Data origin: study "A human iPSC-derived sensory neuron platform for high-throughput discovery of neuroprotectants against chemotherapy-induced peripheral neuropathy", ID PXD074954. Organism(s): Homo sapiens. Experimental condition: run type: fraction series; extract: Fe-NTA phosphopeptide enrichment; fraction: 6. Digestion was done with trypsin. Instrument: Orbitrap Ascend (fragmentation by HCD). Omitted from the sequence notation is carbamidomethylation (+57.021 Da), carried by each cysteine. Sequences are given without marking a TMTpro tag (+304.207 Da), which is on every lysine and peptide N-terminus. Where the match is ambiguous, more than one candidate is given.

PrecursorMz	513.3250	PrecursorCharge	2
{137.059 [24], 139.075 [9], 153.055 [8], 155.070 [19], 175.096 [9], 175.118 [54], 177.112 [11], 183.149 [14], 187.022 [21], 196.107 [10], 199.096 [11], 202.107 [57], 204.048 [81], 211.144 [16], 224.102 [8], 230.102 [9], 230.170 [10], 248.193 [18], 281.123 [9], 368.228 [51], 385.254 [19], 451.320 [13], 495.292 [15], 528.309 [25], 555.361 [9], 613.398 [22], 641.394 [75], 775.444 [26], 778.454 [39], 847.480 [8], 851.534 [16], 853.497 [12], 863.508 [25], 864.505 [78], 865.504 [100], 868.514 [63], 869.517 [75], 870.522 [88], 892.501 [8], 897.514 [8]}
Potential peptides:
1. S(-18.01)PGLPIR: fairly high, 85%
Modified residues: dehydration on S1
Mass error: +0.0 ppm
Share of listed intensity explained: 23%
Bond coverage: 4 of 6
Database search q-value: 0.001
Neutral mass: 1024.635 Da
Residues the ladder does not order: S1-P2, P5-I6
Fragment ions: y1 (175.118), y3 (385.254), y5 (555.361), b3 (528.309), b4 (641.394), b6 (851.534), y3-NH3 (368.228), a4 (613.398)